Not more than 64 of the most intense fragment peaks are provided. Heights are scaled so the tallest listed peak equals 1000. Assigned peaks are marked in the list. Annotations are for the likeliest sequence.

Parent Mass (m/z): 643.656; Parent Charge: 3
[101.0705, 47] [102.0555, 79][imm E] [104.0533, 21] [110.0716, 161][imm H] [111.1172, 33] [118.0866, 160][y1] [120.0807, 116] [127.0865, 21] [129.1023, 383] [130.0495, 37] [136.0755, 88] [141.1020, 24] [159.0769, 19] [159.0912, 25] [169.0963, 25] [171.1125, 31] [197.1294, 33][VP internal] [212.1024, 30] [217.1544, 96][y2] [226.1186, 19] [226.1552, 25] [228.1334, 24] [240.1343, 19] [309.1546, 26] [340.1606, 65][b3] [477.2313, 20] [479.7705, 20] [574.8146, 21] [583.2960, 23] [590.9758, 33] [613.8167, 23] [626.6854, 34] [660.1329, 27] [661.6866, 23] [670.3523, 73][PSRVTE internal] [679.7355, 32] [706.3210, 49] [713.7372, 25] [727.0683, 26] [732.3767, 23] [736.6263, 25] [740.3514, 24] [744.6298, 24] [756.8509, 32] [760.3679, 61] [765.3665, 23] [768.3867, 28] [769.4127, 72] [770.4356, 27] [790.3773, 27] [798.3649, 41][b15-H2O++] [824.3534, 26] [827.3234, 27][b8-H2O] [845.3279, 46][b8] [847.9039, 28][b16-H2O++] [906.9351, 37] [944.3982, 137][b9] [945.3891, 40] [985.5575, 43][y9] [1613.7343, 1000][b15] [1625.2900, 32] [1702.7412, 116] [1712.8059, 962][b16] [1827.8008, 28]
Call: TTHSSDSEVPSRVTEVVV 0.90
Molecular formula: C80H133N23O32
Intensity explained: 59%
Backbone bonds with an ion: 6 of 17
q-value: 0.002
Taxon: Mus musculus
Measured neutral mass: 1927.946 Da

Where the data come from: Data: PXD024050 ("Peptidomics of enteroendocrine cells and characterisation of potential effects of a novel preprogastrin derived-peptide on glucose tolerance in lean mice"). Biological source: Mus musculus. FACS-sorted cells or tissue homogenised in 6 M guanidine HCl, 80% acetonitrile precipitation, HLB µElution SPE, reduction and alkylation; nano-flow LC-MS/MS on Q Exactive Plus, data-dependent acquisition, PEAKS identification. The experiment did not involve protease digestion of the sample.